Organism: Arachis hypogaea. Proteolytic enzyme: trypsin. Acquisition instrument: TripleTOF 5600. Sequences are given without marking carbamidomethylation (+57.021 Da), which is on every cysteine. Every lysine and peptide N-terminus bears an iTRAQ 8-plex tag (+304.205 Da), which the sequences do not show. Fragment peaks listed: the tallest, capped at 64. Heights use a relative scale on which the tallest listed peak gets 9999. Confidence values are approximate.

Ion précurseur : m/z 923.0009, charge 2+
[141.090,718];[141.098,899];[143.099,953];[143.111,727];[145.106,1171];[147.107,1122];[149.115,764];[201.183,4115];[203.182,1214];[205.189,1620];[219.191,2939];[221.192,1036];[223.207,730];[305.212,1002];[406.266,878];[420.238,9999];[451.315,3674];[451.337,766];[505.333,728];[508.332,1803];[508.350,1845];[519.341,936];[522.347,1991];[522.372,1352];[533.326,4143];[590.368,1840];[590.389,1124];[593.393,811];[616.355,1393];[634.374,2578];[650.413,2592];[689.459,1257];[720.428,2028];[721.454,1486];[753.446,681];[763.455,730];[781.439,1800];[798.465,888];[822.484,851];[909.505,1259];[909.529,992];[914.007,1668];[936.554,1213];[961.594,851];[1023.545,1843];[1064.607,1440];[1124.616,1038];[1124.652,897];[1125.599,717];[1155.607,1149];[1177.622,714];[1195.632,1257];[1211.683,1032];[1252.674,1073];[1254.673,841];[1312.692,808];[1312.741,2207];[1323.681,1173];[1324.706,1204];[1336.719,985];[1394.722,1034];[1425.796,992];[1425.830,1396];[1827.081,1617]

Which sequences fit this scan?
DITFQNTAGAAK
Assignment confidence: very strong, 99%

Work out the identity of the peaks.
y1 451.315, y2 522.347, y3 593.393, y4 650.413, y5 721.454, y6 822.484, y7 936.554, y8 1064.607, y9 1211.683, y10 1312.692, y11 1425.796, b1 420.238, b2 533.326, b3 634.374, b4 781.439, b5 909.505, b6 1023.545, b8 1195.632, b10 1323.681, b11 1394.722, b3-H2O 616.355, b8-H2O 1177.622, a2 505.333, a4 753.446, prec-H2O++ 914.007, cleaved tag 305.212

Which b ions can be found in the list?
b1, b2, b3, b4, b5, b6, b8, b10 and b11.

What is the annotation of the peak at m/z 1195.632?
Ion b8 is the peak at m/z 1195.632: the first 8 residues (DITFQNTA), charge 1+.

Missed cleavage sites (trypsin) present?
None were missed.